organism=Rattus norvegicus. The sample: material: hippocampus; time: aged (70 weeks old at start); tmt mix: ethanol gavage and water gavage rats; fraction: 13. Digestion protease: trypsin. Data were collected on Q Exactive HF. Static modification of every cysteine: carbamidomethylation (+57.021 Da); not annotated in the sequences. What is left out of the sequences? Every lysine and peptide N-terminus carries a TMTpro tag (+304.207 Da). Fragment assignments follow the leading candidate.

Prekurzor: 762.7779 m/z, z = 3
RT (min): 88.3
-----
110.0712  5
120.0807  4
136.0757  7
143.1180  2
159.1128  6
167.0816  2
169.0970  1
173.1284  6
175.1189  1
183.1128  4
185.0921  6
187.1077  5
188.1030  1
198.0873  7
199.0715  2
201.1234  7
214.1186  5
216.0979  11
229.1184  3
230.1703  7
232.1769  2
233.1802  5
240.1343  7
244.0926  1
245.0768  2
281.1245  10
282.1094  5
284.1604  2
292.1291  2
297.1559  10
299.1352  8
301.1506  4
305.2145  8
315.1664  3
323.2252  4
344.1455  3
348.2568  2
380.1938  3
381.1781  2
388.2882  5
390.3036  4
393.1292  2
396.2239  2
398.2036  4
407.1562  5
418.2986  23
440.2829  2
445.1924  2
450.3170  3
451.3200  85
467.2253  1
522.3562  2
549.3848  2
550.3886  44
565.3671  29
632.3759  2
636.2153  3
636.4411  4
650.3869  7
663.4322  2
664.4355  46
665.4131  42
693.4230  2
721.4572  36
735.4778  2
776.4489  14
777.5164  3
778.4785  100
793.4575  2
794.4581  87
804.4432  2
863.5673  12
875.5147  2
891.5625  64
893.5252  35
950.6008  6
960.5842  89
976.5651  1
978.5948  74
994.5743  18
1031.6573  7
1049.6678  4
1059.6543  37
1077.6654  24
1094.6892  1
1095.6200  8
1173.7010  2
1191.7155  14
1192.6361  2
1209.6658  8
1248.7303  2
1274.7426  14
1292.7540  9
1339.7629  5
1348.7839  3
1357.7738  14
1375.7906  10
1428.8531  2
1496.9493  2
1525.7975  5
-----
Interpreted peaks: [(451.3200, "y1 +K"), (550.3886, "y2 +V"), (665.4131, "y3 +D"), (794.4581, "y4 +E"), (893.5252, "y5 +V"), (994.5743, "y6 +T"), (1095.6200, "y7 +T"), (1209.6658, "y8 +N"), (418.2986, "b1 +I"), (565.3671, "b2 +F"), (664.4355, "b3 +V"), (721.4572, "b4 +G"), (778.4785, "b5 +G"), (891.5625, "b6 +L"), (978.5948, "b7 +S"), (1077.6654, "b8 +V"), (1191.7155, "b9 +N"), (1292.7540, "b10 +T"), (776.4489, "y4-H2O"), (875.5147, "y5-H2O"), (976.5651, "y6-H2O"), (1192.6361, "y8-NH3"), (960.5842, "b7-H2O"), (1059.6543, "b8-H2O"), (1173.7010, "b9-H2O"), (1274.7426, "b10-H2O"), (1375.7906, "b11-H2O"), (390.3036, "a1"), (636.4411, "a3"), (863.5673, "a6"), (950.6008, "a7"), (1049.6678, "a8"), (159.1128, "int(SV-CO)"), (169.0970, "int(SV-H2O)"), (173.1284, "int(LS-CO)"), (183.1128, "int(LS-H2O)"), (187.1077, "int(SV)"), (188.1030, "int(NT-CO)"), (198.0873, "int(NT-H2O)"), (201.1234, "int(LS)"), (214.1186, "int(VN)"), (216.0979, "int(NT)"), (229.1184, "int(VE)"), (245.0768, "int(ED)"), (297.1559, "int(VNT-H2O)"), (301.1506, "int(SVN)"), (315.1664, "int(VNT)"), (344.1455, "int(VED)"), (445.1924, "int(TVED)"), (120.0807, "Imm-F"), (305.2145, "tag ion")]
Suggested sequence: IFVGGLSVNTTVEDVK
Confidence in the match: high, 99%
Competing matches: n/a
Calculated mass: 2285.3128 Da | Mass error: -0.4 ppm | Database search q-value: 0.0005 | Observed mass: 2285.312 Da